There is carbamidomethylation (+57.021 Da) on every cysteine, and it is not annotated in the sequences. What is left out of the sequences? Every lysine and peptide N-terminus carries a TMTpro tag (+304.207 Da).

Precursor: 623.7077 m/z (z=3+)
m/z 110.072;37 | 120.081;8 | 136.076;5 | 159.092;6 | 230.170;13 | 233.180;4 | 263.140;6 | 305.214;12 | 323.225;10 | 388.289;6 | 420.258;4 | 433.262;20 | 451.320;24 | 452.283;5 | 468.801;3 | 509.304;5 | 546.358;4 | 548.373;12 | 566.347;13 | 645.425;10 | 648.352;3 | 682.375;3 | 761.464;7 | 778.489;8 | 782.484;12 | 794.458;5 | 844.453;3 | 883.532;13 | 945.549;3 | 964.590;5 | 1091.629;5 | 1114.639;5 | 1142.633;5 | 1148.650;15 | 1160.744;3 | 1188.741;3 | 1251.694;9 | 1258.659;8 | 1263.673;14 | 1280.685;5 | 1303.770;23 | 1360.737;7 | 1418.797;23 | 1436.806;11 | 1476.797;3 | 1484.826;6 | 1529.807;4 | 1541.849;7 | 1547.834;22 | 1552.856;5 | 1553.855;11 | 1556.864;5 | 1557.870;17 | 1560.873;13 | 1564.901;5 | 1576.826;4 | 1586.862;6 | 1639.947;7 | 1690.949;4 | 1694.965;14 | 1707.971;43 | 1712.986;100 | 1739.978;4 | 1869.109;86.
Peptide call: FGIRPSLLDDK
Assignment confidence: 99%
Modifications: only the fixed ones
Calculated mass: 1868.1017 Da
Share of listed intensity explained: 30%
Backbone bonds with an ion: 7 of 10
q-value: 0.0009
From protein: Acetyl-coenzyme A synthetase (LOC103052928, A0A9F5MVD7)
Position in protein: 463-473
Neutral mass: 1868.101 Da
Termini: one end was not made by the enzyme
Stretches of unproven order: I3-R4, P5-L7
Peak annotations:
  451.32 y1+
  566.35 y2+
  794.46 y4+
  1091.63 y7+
  452.28 b1+
  509.30 b2+
  778.49 b4+
  1188.74 b8+
  1303.77 b9+
  1418.80 b10+
  761.46 b4-NH3+
  945.55 b6-NH3+
  1160.74 a8+
  1869.11 p+
  120.08 Imm-F
  305.21 intact tag

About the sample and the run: Sample from Python bivittatus. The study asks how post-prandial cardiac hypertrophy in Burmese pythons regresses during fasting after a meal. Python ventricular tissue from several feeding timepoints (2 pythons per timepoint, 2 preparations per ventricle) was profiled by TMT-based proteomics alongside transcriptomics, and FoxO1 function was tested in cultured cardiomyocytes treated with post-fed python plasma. Proteins were subjected to digestion with trypsin. The instrument was Q Exactive HF-X. The software merged each recognised isotope cluster into one peak at charge 1.